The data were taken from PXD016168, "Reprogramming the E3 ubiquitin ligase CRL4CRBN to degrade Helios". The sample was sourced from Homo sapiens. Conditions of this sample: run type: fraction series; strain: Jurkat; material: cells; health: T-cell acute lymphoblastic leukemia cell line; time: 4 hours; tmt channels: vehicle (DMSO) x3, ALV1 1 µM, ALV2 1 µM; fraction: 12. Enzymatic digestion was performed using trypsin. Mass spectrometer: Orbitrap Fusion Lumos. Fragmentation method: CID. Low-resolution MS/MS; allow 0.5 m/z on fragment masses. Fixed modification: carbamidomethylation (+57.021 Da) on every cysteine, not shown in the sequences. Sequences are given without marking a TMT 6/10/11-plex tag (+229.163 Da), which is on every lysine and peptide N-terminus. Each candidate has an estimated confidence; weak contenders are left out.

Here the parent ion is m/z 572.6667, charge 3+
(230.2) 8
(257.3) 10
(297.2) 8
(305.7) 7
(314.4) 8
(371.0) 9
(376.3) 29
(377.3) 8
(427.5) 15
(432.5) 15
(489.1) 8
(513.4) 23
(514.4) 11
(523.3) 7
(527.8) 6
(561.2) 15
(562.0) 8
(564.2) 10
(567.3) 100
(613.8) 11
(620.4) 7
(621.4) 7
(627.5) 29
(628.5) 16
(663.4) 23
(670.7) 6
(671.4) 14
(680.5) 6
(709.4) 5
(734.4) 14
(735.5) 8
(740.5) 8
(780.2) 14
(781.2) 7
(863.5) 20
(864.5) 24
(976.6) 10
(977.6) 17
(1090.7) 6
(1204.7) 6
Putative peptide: FGSVNELLNHK - 99%
Mods: only the fixed ones; Calculated monoisotopic mass: 1714.9772 Da; Error: +0.6 ppm; Share of listed intensity explained: 42%; Backbone bonds with an ion: 8 of 10; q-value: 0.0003; From protein: Zinc finger protein Rlf (RLF, Q13129); Position in protein: 753-763; Taxon: Homo sapiens; Precursor neutral mass: 1714.978 Da; Stretches of unproven order: G2-V4
Assignments:
m/z 376.3: y1
m/z 513.4: y2
m/z 257.3: y2++
m/z 627.5: y3
m/z 314.4: y3++
m/z 740.5: y4
m/z 371.0: y4++
m/z 427.5: y5++
m/z 377.3: b1
m/z 620.4: b4
m/z 734.4: b5
m/z 863.5: b6
m/z 432.5: b6++
m/z 976.6: b7
m/z 489.1: b7++
m/z 628.5: y3 isotope
m/z 735.5: b5 isotope